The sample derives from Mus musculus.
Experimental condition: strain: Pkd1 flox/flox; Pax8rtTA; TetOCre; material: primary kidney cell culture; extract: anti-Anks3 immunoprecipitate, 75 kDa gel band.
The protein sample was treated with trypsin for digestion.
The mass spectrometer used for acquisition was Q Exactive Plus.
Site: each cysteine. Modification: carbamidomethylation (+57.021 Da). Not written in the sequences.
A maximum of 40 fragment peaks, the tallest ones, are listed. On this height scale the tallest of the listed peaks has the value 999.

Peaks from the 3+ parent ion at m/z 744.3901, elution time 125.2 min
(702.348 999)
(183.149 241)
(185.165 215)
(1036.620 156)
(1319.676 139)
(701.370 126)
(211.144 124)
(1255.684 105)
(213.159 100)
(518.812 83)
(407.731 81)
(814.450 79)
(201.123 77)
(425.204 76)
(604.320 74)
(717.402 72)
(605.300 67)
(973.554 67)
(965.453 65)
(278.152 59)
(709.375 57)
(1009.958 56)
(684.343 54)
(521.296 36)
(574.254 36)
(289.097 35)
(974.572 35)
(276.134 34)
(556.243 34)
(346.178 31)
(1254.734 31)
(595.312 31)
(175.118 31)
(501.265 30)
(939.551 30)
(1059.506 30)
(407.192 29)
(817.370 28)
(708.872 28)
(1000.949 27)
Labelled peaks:
278.152,y2 +MK
407.192,y3 +E
605.300,y5 +PT
702.348,y6 +P
817.370,y7 +D
211.144,b2 +LP
814.450,b7
407.731,b7 2+
684.343,y6-H2O
183.149,a2
425.204,PPTE internal
556.243,PPTEM internal
604.320,PIQQH internal
701.370,PPIQQH internal
717.402,PIQQHI internal
Potential peptides: {"LPPIQQHILNM[+15.9949]LDPPTEMK": 0.90}
Molecular formula: C99H163N25O29S2 | Theoretical neutral mass: 2230.1490 Da | Share of listed intensity explained: 58% | Backbone bonds with an ion: 7 of 18 | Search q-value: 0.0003 | Protein match: X-ray repair cross-complementing protein 5 (Xrcc5, P27641) | Residues: 505-523 | Species: Mus musculus | Observed mass: 2230.148 Da | Order not shown by the fragments: L1-P2, P3-H7, I8-L12, P15-T16, M18-K19